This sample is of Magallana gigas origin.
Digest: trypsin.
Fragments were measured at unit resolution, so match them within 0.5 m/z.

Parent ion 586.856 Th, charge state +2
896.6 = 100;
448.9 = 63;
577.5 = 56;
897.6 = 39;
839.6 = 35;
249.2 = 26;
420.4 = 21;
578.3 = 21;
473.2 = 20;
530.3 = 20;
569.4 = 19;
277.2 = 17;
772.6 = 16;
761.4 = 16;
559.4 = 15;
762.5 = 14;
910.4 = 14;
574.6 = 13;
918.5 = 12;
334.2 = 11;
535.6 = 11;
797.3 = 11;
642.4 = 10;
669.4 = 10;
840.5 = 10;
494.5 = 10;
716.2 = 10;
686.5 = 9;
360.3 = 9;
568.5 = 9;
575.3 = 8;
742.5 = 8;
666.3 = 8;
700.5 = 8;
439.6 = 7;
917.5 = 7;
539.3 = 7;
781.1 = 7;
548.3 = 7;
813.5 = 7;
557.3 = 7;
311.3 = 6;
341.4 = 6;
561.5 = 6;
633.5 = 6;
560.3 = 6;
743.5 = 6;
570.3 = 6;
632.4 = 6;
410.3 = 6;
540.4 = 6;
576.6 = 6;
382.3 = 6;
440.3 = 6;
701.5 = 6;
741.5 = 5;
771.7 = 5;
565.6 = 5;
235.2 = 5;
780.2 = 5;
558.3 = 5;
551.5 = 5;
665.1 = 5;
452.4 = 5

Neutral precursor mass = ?
The calculation (m/z − 1.00728) × 2 returns 1171.697 Da.

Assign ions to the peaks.
y3 +NVK (360.3) | y4 +I (473.2) | y7 +GVI (742.5) | y8 +P (839.6) | y8++ (420.4) | y9 +G (896.6) | y9++ (448.9) | y10++ +Y (530.3) | b2 +LY (277.2) | b3 +G (334.2) | b7 (700.5) | b8 +I (813.5) | y5-H2O (568.5) | a2 (249.2) | a6 (559.4) | b6-H2O or y5-NH3 (569.4) | p-H2O++ (577.5) | y8 13C (840.5) | y9 13C (897.6)

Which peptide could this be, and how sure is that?
LYGPGVIINVK - 99%

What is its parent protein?
Kynurenine formamidase (A0A8W8MQF6), residues 105 to 115; the same sequence is also encoded elsewhere (other genes: 5).

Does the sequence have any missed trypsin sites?
No.